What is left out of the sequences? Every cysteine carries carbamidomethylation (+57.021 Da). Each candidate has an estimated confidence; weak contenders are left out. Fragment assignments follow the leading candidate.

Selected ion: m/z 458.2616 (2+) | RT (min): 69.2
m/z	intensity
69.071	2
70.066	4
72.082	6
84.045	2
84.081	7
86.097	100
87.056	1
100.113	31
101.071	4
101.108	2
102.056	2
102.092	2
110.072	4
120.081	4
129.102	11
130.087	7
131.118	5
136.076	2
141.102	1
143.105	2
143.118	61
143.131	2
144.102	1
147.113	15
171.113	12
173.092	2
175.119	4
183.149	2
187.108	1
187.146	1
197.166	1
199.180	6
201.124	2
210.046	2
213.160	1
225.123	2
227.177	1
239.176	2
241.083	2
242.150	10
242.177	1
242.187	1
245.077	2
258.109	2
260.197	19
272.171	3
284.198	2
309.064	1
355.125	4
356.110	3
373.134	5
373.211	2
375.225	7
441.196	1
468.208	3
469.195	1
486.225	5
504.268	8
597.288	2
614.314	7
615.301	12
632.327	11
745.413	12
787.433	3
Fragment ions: y1 +K = 147.113 | y2 +L = 260.197 | y3 +D = 375.225 | y4 +E = 504.268 | y5 +Q = 632.327 | y6 +I = 745.413 | y6++ = 373.211 | b2 +GL = 171.113 | b3 +I = 284.198 | y1-H2O = 129.102 | y1-NH3 = 130.087 | y2-H2O = 242.187 | y5-H2O = 614.314 | y5-NH3 = 615.301 | a2 = 143.118 | int LI-CO = 199.180 | int LI = 227.177 | int IQ = 242.150 | int ED = 245.077 | int QE = 258.109 | int QED-H2O = 355.125 | int QED = 373.134 | int IQED = 486.225 | immonium E-H2O = 84.045 | immonium K-NH3 = 84.081 | immonium L/I = 86.097 | immonium Q = 101.071 | immonium K = 101.108 | immonium E = 102.056
Suggested sequence: GLIQEDLK (0.99)
Chemical formula: C40H70N10O14
Mass error: +1.5 ppm
Share of listed intensity explained: 76%
Bond coverage: 6 of 7
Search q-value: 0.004
Order not shown by the fragments: G1-L2

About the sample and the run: The study's record names Caenorhabditis elegans and Homo sapiens. Peptides were produced with trypsin as the protease. The instrument in this experiment was Q Exactive HF; ions were fragmented by HCD.